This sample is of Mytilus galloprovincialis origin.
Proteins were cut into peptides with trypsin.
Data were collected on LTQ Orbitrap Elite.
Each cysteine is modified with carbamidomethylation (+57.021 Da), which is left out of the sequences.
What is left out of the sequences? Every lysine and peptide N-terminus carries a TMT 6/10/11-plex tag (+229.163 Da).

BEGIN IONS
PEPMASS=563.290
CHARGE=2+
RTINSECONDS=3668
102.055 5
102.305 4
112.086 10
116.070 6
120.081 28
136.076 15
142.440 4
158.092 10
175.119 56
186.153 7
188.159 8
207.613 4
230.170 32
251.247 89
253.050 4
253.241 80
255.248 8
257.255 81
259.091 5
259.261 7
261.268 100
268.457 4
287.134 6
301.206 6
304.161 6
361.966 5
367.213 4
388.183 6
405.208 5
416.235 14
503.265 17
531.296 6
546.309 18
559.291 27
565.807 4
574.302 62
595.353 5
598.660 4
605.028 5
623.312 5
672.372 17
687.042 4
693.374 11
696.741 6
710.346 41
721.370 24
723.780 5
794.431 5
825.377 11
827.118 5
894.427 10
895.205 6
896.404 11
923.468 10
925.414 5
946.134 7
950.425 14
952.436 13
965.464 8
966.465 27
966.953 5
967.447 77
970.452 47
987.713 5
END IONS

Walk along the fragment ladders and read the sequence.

With a charge of 2+, the precursor at m/z 563.290 amounts to 1124.565 Da as a neutral molecule.

y series, reading in from the C-terminus, initial value water plus a proton (19.018):
y1 175.119: +156.101 = R
y2 304.161: +129.042 = E
y3 405.208: +101.047 = T
y5 623.312: +218.104 = tentatively A + F, order unknown
y6 710.346: +87.034 = S
y7 825.377: +115.031 = D
Interval from the last y ion to the full peptide (MH+): 300.20 = A with the terminal +229.16

b series, N-terminal end first, starting from the mass of a proton (1.007):
b1 301.206: +300.199 = A with the terminal +229.16
b2 416.235: +115.029 = D
b3 503.265: +87.030 = S
b4 574.302: +71.037 = A
b5 721.370: +147.068 = F
Last b ion to MH+ minus water: 386.19 = a stretch that the mass alone does not identify

Assigned peptide ADSAFTER, theoretical mass 1124.566 Da.

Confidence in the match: almost certain, 99%
Fragment matches:
mz,ion
102.06,E immonium
112.09,R-NH3 immonium
120.08,F immonium
158.09,y1-NH3
175.12,y1
230.17,intact tag
287.13,y2-NH3
301.21,b1
304.16,y2
388.18,y3-NH3
405.21,y3
416.24,b2
503.27,b3
546.31,a4
574.30,b4
623.31,y5
693.37,a5
710.35,y6
721.37,b5
825.38,y7